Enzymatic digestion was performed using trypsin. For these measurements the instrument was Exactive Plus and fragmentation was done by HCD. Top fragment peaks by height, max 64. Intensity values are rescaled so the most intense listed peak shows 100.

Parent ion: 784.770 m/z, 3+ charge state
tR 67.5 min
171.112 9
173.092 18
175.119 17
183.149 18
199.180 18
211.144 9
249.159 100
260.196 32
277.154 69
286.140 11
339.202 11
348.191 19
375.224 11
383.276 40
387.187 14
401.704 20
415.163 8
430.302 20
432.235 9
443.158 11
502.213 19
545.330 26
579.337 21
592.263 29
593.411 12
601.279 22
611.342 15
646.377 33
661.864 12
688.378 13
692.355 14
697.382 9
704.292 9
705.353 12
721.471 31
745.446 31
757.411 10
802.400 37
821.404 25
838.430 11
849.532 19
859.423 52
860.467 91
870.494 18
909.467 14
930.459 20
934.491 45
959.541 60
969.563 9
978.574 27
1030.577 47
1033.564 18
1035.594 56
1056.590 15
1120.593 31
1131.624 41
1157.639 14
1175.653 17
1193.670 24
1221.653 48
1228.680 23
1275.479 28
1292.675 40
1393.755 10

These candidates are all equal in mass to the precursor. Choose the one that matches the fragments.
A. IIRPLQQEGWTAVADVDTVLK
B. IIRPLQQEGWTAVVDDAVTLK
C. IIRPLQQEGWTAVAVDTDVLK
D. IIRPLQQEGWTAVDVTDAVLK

Option D: IIRPLQQEGWTAVDVTDAVLK.

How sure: almost certain
Assigned peaks: 860.467 -> y8 | 959.541 -> y9 | 1035.594 -> b9 | 1030.577 -> y10 | 1131.624 -> y11 | 383.276 -> b3 | 646.377 -> y6 | 260.196 -> y2 | 721.471 -> b6 | 745.446 -> y7 | 978.574 -> b8 | 545.330 -> y5 | 430.302 -> y4 | 849.532 -> b7 | 199.180 -> a2 | 173.092 -> TA internal | 183.149 -> PL-28 internal | 611.342 -> b10^2 | 387.187 -> TAVD internal | 688.378 -> b12-18^2 | 593.411 -> b5 | 661.864 -> b11^2 | 286.140 -> AVD internal | 339.202 -> PLQ internal | 1393.755 -> b12 | 171.112 -> AV internal | 211.144 -> PL internal | 697.382 -> b12^2